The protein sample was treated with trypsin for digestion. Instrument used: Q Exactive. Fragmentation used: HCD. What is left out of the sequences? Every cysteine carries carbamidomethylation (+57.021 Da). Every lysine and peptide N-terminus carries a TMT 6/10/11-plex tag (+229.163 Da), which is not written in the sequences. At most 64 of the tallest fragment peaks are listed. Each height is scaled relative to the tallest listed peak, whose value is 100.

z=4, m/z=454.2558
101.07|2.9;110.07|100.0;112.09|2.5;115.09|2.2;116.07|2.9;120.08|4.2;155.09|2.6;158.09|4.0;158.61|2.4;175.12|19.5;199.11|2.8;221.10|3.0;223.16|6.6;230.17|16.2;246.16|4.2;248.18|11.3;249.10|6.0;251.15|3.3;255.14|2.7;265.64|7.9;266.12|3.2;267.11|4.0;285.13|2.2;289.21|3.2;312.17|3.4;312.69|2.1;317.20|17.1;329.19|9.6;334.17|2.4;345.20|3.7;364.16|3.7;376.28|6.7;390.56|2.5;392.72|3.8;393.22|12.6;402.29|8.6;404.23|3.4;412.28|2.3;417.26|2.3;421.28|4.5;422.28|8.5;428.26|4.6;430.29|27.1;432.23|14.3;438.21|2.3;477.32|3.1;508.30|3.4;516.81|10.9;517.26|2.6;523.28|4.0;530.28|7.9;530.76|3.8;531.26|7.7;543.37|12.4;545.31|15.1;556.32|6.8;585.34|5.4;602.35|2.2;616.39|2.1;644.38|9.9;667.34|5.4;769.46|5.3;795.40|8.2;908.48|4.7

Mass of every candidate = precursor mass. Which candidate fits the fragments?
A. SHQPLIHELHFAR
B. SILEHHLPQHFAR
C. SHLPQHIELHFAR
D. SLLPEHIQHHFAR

Option: D; peptide: SLLPEHIQHHFAR. Number of matched b and y ions: 6 for A, 8 for B, 6 for C and 14 for D.

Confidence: near certain, 99%
Ion assignments:
- 101.07: immonium Q
- 110.07: immonium H
- 112.09: immonium R-NH3
- 120.08: immonium F
- 158.09: y1-NH3+
- 175.12: y1+
- 223.16: int(HI-CO)
- 230.17: tag ion
- 246.16: y2+
- 249.10: int(EH-H2O)
- 251.15: int(HI)
- 265.64: y4++
- 266.12: int(QH)
- 267.11: int(EH)
- 285.13: int(HF)
- 289.21: a1+
- 317.20: b1+
- 334.17: y5++
- 364.16: int(PEH)
- 393.22: y3+
- 402.29: a2+
- 412.28: b2-H2O+
- 430.29: b2+
- 523.28: y8++
- 530.28: y4+
- 543.37: b3+
- 667.34: y5+
- 769.46: b5+
- 795.40: y6+
- 908.48: y7+